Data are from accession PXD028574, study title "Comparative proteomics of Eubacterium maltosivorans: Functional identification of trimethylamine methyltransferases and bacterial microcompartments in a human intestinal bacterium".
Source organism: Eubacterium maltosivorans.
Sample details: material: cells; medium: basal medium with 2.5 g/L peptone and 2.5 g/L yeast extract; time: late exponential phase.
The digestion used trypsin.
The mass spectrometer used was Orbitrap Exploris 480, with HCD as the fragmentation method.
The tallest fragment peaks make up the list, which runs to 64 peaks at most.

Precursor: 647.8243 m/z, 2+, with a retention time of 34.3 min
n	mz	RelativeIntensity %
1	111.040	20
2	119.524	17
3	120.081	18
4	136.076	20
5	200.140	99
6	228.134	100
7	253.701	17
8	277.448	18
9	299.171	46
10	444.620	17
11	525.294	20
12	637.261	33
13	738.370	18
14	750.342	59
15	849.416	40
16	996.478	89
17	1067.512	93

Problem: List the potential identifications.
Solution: NLAFVLDMSER (firm, 99%)

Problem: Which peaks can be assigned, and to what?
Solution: 228.134 [b2]; 200.140 [a2]; 1067.512 [y9]; 996.478 [y8]; 750.342 [y6]; 299.171 [b3]; 849.416 [y7]; 637.261 [y5]; 120.081 [imm. F]

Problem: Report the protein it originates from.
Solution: Uncharacterized protein (CPZ25_016400, A0A4P9CB62), residues 60 to 70.